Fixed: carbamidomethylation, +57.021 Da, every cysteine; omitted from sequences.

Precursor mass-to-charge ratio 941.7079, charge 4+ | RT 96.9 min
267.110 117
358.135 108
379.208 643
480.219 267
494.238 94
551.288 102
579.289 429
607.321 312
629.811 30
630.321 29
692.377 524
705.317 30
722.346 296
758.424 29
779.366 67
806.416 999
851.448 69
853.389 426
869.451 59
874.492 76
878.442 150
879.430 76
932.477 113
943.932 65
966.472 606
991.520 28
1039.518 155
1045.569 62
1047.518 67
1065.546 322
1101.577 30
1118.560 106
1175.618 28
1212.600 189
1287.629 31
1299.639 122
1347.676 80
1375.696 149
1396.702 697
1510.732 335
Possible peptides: {"HEGGVVINPGSATGAYSSINQDVNPSFVLMDIDGFR": "99%"}
Chemical formula: C164H251N45O55S
Theoretical neutral mass: 3762.7948 Da
Error: +2.0 ppm
Backbone bonds with an ion: 19 of 35
From protein: Vacuolar protein sorting-associated protein 29 (VPS29, Q9STT2)
Measured neutral mass: 3762.802 Da
Order taken from the database: H1-E2, G3-V5, P9-S11, T13-A15, S17-N24, G34-R36
Labelled peaks:
  267.110 b2
  358.135 NQD internal
  379.208 y3
  480.219 b5
  494.238 y4
  579.289 b6
  607.321 y5
  629.811 b14-H2O^2+
  692.377 b7
  705.317 y6-NH3
  722.346 y6
  806.416 b8
  853.389 y7
  966.472 y8
  1047.518 b11
  1065.546 y9
  1118.560 b12
  1212.600 y10
  1299.639 y11
  1347.676 b15
  1396.702 y12
  1510.732 b16

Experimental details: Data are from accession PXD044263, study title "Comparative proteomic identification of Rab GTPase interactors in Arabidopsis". Taxonomy: Arabidopsis thaliana. The study sought candidate interactors of post-Golgi Rab GTPases in Arabidopsis roots. GFP-tagged RAB-A5c, RAB-A2a and RAB-G3f were pulled down with anti-GFP beads from crosslinked microsomes, with untagged wild-type Col-0 plants as control, about three replicates per line. Interactor lists were ranked by comparing the proteomes. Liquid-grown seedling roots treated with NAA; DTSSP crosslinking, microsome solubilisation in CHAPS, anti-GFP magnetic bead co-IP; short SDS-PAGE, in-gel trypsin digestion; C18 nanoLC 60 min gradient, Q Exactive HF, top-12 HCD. Conditions of this sample: strain: Col-0; material: roots; treatment: naphthyl acetic acid; dose: 5 µM; time: 3 days after treatment (17 days growth); medium: 0.3x Murashige and Skoog, 1% sucrose, liquid; extract: anti-GFP co-immunoprecipitation of crosslinked microsomes. Protein cleavage by trypsin.